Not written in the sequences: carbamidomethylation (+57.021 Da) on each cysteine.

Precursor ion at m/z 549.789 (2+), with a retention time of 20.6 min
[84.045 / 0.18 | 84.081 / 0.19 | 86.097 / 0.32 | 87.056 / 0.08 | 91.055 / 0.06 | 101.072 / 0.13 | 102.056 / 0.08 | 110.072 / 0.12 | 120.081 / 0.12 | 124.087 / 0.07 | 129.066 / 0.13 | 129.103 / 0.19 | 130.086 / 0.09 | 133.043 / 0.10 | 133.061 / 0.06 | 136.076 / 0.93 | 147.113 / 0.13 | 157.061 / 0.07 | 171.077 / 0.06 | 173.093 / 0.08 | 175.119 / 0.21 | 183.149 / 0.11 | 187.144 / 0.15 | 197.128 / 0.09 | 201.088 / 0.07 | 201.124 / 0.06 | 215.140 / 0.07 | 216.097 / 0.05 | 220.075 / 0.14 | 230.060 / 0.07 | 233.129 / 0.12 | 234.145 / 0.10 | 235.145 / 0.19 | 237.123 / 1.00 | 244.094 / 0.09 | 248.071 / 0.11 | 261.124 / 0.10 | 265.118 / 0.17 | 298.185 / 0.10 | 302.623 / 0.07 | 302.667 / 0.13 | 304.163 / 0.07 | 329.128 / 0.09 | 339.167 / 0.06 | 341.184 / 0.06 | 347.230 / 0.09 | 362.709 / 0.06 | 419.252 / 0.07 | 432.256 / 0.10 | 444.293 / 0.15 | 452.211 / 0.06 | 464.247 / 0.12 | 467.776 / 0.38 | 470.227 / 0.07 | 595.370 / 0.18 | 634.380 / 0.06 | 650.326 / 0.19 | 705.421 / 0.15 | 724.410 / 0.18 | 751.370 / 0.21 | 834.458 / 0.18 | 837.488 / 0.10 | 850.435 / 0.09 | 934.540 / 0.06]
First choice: TYEATSVISK (0.99)
Mods: none
Molecular formula: C48H79N11O18
Monoisotopic mass: 1097.5605 Da
Intensity explained: 42%
Bond coverage: 6 of 9
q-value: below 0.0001
Protein: Filamin (EmuJ_000859700, A0A068YFL8)
Species: Echinococcus multilocularis
Observed mass: 1097.563 Da
Peak annotations: 147.113 = y1 +K | 234.145 = y2 +S | 347.230 = y3 +I | 634.380 = y6 +TSV | 705.421 = y7 +A | 834.458 = y8 +E | 265.118 = b2 +TY | 129.103 = y1-H2O | 130.086 = y1-NH3 | 237.123 = a2 | 84.045 = immonium E-H2O | 84.081 = immonium K-NH3 | 86.097 = immonium L/I | 102.056 = immonium E | 136.076 = immonium Y

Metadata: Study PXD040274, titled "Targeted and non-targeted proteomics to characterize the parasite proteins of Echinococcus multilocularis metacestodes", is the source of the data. Sample from Echinococcus multilocularis. Sample details: material: metacestode vesicle tissue; method: nanoLC C18, Q Exactive, data-dependent label-free. Enzymatic digestion was performed using trypsin. Frag. method: HCD.